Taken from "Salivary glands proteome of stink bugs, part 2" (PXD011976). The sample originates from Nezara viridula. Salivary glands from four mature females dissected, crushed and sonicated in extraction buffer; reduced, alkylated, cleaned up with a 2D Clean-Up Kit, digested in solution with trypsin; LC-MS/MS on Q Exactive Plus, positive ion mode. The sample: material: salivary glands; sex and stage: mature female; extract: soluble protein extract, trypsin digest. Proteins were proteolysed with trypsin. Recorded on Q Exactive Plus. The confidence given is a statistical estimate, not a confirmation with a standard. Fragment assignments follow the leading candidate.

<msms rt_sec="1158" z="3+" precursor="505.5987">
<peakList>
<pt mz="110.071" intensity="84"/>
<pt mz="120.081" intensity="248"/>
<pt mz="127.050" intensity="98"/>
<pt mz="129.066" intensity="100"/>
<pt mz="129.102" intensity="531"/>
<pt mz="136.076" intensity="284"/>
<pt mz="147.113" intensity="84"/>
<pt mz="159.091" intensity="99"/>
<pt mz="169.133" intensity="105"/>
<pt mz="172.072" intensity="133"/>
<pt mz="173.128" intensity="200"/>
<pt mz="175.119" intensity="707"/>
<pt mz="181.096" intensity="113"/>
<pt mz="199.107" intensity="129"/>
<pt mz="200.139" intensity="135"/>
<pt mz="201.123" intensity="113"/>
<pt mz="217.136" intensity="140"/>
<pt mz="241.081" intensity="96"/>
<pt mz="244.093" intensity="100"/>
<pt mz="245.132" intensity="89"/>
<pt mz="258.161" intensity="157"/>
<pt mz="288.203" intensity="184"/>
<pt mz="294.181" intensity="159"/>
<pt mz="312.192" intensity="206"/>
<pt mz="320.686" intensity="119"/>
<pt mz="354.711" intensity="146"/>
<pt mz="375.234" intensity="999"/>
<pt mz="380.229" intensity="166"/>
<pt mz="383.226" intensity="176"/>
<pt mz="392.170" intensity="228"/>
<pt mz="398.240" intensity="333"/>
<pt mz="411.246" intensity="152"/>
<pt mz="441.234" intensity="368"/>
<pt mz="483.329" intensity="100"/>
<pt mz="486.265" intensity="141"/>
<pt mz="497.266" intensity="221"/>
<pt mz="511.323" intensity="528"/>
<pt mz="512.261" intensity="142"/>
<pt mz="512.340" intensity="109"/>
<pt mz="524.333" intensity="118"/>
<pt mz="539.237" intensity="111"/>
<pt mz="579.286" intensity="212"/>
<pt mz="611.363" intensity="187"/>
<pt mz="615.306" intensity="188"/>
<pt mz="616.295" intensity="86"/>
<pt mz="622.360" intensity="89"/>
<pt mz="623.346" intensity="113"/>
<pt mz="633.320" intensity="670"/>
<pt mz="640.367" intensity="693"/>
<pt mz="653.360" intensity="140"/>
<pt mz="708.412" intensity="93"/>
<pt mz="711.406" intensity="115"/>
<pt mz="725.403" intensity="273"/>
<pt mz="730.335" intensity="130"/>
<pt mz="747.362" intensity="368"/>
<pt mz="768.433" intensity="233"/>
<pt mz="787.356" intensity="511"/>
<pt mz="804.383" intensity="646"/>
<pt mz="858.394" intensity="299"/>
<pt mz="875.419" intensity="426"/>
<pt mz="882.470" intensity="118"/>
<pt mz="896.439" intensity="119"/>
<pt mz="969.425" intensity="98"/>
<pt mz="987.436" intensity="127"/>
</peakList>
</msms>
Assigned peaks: 175.119 = y1 +R | 288.203 = y2 +L | 375.234 = y3 +S | 633.320 = y5 +EE | 747.362 = y6 +N | 804.383 = y7 +G | 875.419 = y8 +A | 200.139 = b2 +KA | 398.240 = b4 +PT | 511.323 = b5 +L | 640.367 = b6 +E | 320.686 = b6++ | 711.406 = b7 +A | 882.470 = b9 +GN | 486.265 = y4-H2O | 615.306 = y5-H2O | 616.295 = y5-NH3 | 730.335 = y6-NH3 | 787.356 = y7-NH3 | 858.394 = y8-NH3 | 987.436 = y9-NH3 | 380.229 = b4-H2O | 622.360 = b6-H2O | 483.329 = a5 | 129.066 = internal-AG | 172.072 = internal-GN | 173.128 = internal-SL-CO | 181.096 = internal-PT-H2O | 199.107 = internal-PT | 201.123 = internal-SL | 244.093 = internal-NE | 294.181 = internal-PTL-H2O | 312.192 = internal-PTL | 383.226 = internal-APTL | 441.234 = internal-PTLE
What it could be: {"KAPTLEAGNEESLR": "confident"}
PTMs: none | Monoisotopic mass: 1513.7736 Da | Cleavages seen: 10 of 13 | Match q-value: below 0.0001 | Measured neutral mass: 1513.774 Da
Another precursor seems to contribute: QEYDESGPSIVHR (3+), giving 411.246 = y3 | 524.333 = y4 | 611.363 = y5 | 708.412 = y6